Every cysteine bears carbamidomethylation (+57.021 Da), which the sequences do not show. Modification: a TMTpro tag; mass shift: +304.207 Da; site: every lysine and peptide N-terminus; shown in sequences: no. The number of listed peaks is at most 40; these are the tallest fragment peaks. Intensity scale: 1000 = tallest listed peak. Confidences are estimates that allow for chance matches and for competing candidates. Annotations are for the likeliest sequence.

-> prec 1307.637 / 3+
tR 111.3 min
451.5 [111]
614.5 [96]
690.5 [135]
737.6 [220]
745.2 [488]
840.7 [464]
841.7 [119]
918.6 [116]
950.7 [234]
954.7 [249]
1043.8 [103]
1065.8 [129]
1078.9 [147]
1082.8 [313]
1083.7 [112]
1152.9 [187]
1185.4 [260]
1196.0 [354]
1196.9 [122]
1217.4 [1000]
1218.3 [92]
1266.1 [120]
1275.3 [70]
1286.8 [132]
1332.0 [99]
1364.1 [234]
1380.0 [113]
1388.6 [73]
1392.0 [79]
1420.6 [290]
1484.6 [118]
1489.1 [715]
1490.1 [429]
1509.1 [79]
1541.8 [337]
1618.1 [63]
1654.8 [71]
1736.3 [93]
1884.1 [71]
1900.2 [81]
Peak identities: y1+ (451.5), y2+ (614.5), y4+ (840.7), y5+ (954.7), y6+ (1082.8), y7+ (1196.0), y9+ (1392.0), y10+ (1489.1), y10++ (745.2), y11+ (1618.1), y12++ (918.6), b1+ (737.6), b4+ (1078.9), b6+ (1380.0), b6++ (690.5), b7+ (1509.1), b10+ (1900.2), b10++ (950.7), b12++ (1043.8), b13++ (1152.9), b14++ (1217.4), b17++ (1364.1), b18++ (1420.6), b19++ (1484.6), y6-NH3+ (1065.8), y4+ isotope (841.7), y6+ isotope (1083.7), y7+ isotope (1196.9), y10+ isotope (1490.1)
Plausible peptides:
1. KPEDWDEEM[Oxidation]DGEW[Dioxidation]EPPVIQNPEYK - 0.85
2. something else - 0.15
Matched intensity: 83%
Cleavages seen: 15 of 23
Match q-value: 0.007
Species: Homo sapiens
Observed mass: 3919.889 Da
Residues whose order the peaks leave open: P2-D4, W5-D6, E8-D10, G11-E12, P16-V17, P21-E22

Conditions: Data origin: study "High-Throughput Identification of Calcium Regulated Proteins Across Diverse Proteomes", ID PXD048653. Organism: Homo sapiens. Recorded for this sample: strain: HEK293T; material: cell lysate, soluble fraction after heating; treatment: thermal gradient 42-62 °C (PISA). The digestion used trypsin. Instrument: Orbitrap Eclipse; fragmentation: CID. The fragment scans are low resolution (about ±0.5 m/z).